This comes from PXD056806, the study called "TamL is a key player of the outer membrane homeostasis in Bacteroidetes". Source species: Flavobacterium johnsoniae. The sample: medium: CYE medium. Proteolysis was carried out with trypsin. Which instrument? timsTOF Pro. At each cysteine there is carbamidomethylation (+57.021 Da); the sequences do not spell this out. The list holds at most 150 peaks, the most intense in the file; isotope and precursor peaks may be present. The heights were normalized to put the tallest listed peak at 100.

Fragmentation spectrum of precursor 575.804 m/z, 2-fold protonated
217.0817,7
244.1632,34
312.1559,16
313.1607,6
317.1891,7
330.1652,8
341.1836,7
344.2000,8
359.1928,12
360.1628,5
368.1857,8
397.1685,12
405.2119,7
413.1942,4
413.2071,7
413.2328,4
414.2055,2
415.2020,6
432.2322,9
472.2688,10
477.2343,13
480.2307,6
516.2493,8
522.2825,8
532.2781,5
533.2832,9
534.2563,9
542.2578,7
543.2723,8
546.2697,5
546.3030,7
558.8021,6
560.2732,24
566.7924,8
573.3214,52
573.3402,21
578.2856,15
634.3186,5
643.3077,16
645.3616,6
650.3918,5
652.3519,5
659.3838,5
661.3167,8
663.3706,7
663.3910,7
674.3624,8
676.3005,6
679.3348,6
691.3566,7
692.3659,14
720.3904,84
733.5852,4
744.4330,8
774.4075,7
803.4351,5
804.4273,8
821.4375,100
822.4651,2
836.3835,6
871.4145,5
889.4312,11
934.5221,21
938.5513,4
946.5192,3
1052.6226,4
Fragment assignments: 244.1632: y2 | 359.1928: y3 | 472.2688: y4 | 573.3214: y5 | 720.3904: y6 | 821.4375: y7 | 934.5221: y8 | 217.0817: b2 | 330.1652: b3 | 578.2856: b5 | 679.3348: b6 | 341.1836: y3-H2O | 803.4351: y7-H2O | 312.1559: b3-H2O | 413.2071: b4-H2O | 560.2732: b5-H2O | 661.3167: b6-H2O | 774.4075: b7-H2O | 889.4312: b8-H2O | 566.7924: precursor-H2O++ | 477.2343: internal FTID | 313.1607: b3-H2O isotope
Call: DTLTFTIDPK, probability 99%
Intensity explained: 60%
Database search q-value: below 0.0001
Protein: Ribonuclease R (rnr, A0A1M5HMR3)
Organism: Flavobacterium johnsoniae